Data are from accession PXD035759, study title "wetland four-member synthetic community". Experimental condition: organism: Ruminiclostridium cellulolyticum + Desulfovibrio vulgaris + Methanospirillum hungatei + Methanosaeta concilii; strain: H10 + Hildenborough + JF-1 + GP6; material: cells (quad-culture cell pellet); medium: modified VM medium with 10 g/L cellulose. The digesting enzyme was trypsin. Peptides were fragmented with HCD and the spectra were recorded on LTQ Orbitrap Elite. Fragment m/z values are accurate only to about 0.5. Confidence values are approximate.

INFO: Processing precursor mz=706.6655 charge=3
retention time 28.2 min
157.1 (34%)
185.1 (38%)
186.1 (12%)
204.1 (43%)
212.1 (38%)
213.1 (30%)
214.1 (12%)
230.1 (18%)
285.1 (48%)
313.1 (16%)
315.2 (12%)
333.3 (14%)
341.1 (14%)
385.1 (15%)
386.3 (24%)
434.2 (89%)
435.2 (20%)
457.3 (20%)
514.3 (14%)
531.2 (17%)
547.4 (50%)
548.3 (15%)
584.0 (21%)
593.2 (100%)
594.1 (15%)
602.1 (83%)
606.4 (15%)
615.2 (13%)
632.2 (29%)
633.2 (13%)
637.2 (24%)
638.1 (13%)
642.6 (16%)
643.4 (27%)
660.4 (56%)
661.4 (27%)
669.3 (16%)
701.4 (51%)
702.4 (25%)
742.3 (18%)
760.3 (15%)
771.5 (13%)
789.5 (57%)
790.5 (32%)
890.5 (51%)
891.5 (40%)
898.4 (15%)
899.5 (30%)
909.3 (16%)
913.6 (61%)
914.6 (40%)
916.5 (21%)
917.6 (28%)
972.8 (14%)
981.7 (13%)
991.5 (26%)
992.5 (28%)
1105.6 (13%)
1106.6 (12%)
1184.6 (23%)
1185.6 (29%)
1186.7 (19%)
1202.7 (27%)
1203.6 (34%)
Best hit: GVQTGDENDPNTTELITEGK [99%]
Modifications: none | Monoisotopic mass: 2116.9760 Da | Cleavages seen: 13 of 19 | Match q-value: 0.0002 | Source protein: DUF1934 domain-containing protein (Ccel_0284, B8I591) | Residues: 11-30 | Neutral mass: 2116.975 Da | Order taken from the database: G1-V2, G5-D9, G19-K20
Matched peaks: b2 (157.1), y2 (204.1), b3 (285.1), y3-H2O (315.2), y3 (333.3), b4 (386.3), y4 (434.2), y4 isotope (435.2), y5 (547.4), y5 isotope (548.3), y11++ (602.1), b12++ (615.2), y6 (660.4), y6 isotope (661.4), b7-H2O (669.3), y7-H2O (771.5), y7 (789.5), y7 isotope (790.5), y8 (890.5), b9-H2O (898.4), b9 (916.5), y17++ (917.6), y18++ (981.7), y9 (991.5), y10 (1105.6), y11-H2O (1184.6), y11-NH3 (1185.6), y11-NH3 isotope (1186.7), y11 (1202.7)